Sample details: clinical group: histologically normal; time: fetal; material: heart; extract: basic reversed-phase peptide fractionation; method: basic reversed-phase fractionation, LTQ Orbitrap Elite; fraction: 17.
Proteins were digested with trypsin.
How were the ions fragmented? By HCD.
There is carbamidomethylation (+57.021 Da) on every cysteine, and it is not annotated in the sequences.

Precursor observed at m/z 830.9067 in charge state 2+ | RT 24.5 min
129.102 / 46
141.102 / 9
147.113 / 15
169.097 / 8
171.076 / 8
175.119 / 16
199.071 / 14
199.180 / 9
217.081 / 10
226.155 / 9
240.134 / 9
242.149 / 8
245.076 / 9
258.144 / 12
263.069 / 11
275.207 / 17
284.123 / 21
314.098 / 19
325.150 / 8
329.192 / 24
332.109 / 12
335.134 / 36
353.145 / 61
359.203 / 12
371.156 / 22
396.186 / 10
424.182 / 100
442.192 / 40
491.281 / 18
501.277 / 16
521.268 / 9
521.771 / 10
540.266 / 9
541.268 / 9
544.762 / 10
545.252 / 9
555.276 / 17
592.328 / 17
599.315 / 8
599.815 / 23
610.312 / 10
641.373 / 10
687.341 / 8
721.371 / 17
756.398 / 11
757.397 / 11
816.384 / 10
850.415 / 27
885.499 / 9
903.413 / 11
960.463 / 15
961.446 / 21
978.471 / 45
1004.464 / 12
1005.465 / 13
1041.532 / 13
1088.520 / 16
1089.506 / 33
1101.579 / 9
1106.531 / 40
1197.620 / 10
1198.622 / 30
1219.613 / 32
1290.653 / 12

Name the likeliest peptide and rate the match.
[Gln->pyro-Glu]-QATSALQQEETSEKK
Confidence: firm

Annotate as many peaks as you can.
y(1)-18	129.102
y(1)	147.113
internal SE-18	199.071
internal SE	217.081
internal EK-18	240.134
internal LQ	242.149
internal EK	258.144
y(2)	275.207
b(3)	284.123
b(4)-18	353.145
b(4)	371.156
b(5)-18	424.182
b(5)	442.192
y(4)	491.281
y(9)-18(2+)	544.762
y(9)-17(2+)	545.252
b(6)	555.276
y(5)	592.328
y(10)(2+)	610.312
y(6)	721.371
y(7)	850.415
y(8)-18	960.463
y(8)-17	961.446
y(8)	978.471
y(9)-18	1088.520
y(9)-17	1089.506
y(9)	1106.531
y(10)	1219.613
y(11)	1290.653

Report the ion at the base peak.
Ion: b(5)-18. m/z: 424.182. Corresponds to the first 5 residues (QATSA), charge 1+ after loss of water.

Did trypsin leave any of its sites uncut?
missed=1; after K14.